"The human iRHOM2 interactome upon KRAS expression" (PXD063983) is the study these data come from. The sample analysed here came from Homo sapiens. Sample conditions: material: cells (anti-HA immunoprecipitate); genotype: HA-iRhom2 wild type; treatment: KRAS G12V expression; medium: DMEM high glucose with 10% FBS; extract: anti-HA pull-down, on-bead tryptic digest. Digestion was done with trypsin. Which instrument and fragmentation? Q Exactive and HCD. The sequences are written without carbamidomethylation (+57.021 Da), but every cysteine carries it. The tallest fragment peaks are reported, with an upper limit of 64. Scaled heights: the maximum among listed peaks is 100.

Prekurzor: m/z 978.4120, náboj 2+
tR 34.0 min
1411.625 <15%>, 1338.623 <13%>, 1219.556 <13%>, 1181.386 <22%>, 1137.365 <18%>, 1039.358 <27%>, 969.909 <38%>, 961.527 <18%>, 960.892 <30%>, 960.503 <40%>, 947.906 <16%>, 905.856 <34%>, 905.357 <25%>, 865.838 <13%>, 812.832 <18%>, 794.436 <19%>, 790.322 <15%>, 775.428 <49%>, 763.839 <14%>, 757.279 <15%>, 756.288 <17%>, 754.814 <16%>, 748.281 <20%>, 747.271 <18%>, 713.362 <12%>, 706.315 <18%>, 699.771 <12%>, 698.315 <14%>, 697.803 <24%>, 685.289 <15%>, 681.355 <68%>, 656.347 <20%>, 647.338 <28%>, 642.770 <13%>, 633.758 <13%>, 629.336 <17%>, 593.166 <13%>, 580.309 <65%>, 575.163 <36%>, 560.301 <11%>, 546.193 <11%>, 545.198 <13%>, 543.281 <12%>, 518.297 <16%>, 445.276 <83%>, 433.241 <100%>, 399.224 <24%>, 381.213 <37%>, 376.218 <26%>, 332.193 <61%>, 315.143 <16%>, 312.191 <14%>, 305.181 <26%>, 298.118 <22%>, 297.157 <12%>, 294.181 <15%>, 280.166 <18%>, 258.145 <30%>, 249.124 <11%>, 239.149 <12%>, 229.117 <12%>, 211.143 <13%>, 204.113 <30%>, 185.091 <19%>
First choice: WQDDTGPPMDKSDLGQK and a calcium ion in place of two protons (+37.947 Da), position not fixed by the fragments [fairly confident]
From protein: Inactive rhomboid protein 2 (RHBDF2, Q6PJF5)
Residues: 526-542
Precursor neutral mass: 1954.809 Da
Fragment matches: 258.145 is y2-NH3; 298.118 is b2-NH3; 315.143 is b2; 332.193 is y3; 445.276 is y4; 543.281 is y5-NH3; 545.198 is b4; 560.301 is y5; 629.336 is y6-H2O; 647.338 is y6; 697.803 is y13-NH3(2+); 706.315 is y13(2+); 747.271 is b13-H2O(2+); 754.814 is y14-H2O(2+); 756.288 is b13(2+); 763.839 is y14(2+); 775.428 is y7; 812.832 is b14(2+); 905.357 is b16(2+); 905.856 is b16(2+) iso1; 969.909 is parent-NH3(2+); 1181.386 is b10; 1411.625 is y13